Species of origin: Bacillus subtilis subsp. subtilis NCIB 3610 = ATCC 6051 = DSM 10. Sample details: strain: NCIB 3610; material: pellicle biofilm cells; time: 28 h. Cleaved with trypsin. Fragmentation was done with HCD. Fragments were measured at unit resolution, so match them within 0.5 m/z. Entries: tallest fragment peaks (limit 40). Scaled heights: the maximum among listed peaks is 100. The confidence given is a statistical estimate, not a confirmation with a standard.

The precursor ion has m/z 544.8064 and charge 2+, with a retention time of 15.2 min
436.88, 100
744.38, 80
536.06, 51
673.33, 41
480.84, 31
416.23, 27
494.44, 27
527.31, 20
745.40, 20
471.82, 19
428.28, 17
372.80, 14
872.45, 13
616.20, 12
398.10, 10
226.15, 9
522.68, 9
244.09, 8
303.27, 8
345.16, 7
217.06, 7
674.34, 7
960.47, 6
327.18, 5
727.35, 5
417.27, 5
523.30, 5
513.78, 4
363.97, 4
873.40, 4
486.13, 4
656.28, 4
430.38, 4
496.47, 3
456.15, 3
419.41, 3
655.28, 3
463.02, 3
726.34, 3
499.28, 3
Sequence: TDKAEQLRK - high, 99%
Mass error: -0.3 ppm | Source protein: S-adenosylmethionine synthase (metK, P54419) | Residues: 387-395 | Organism: Bacillus subtilis | Order taken from the database: E5-L7
Assigned peaks: 217.06 -> b2+, 303.27 -> y2+, 327.18 -> b3-H2O+, 345.16 -> b3+, 372.80 -> y6++, 398.10 -> b4-H2O+, 416.23 -> y3+ or b4+, 436.88 -> y7++, 471.82 -> b8++, 494.44 -> y8++, 527.31 -> y4-NH3+ or b5-H2O+, 536.06 -> p-H2O++, 673.33 -> y5+, 674.34 -> y5+ isotope, 726.34 -> y6-H2O+, 727.35 -> y6-NH3+, 744.38 -> y6+, 745.40 -> y6+ isotope, 872.45 -> y7+, 873.40 -> y7+ isotope